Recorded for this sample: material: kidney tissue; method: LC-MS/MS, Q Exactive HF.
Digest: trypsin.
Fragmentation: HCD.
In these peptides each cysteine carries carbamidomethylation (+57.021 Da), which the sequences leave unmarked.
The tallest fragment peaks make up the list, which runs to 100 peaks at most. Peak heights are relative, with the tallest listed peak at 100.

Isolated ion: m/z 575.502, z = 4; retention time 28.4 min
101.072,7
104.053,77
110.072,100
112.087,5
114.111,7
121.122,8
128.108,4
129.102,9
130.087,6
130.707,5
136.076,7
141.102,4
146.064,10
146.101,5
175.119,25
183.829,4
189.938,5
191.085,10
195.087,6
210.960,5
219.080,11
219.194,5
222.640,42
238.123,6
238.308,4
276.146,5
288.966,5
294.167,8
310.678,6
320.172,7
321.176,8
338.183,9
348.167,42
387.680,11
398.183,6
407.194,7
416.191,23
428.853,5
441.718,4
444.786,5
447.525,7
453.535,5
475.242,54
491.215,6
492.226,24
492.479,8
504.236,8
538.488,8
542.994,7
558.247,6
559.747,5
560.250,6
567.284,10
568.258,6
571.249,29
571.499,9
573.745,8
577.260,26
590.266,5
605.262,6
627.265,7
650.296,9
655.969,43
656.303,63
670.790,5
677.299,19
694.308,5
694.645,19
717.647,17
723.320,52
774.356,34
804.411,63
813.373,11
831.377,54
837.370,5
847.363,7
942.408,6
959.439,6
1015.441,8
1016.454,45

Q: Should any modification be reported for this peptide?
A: No, there is none to report.

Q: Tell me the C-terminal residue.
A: Arginine, written R.

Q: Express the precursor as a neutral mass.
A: Applying (m/z − 1.00728) × 4 yields 2297.979 Da.

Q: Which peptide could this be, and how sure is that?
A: MSDHRPAMGYHGQGPSDHYR
Est. probability: 0.99

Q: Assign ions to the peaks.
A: imm(H) at 110.072, imm(M) at 104.053, y17+++ iso1 at 656.303, y7+ at 831.377, y3+ at 475.242, y19+++ at 723.320, y9+ at 1016.454, y17+++ at 655.969, y6+ at 774.356, precursor-NH3++++ at 571.249, y10++ at 577.260, y1+ at 175.119, y17++++ at 492.226, y7++ at 416.191, y5+ at 677.299, b2+ at 219.080, y7-H2O+ at 813.373, y6++ at 387.680, a2+ at 191.085, y2+ at 338.183, precursor-NH3++++ iso1 at 571.499, b10++ at 573.745, y17++++ iso1 at 492.479, HR internal at 294.167, imm(Q) at 101.072, imm(Y) at 136.076, b12+++ at 447.525, b5+ at 627.265, y2-H2O+ at 320.172, y3++ at 238.123, y8-NH3+ at 942.408, b7++ at 398.183, HG internal at 195.087, y10-H2O++ at 568.258, y8+ at 959.439, y15+++ at 558.247, b12++ at 670.790, y18+++ at 694.308, y4+ at 590.266, imm(R-NH3) at 112.087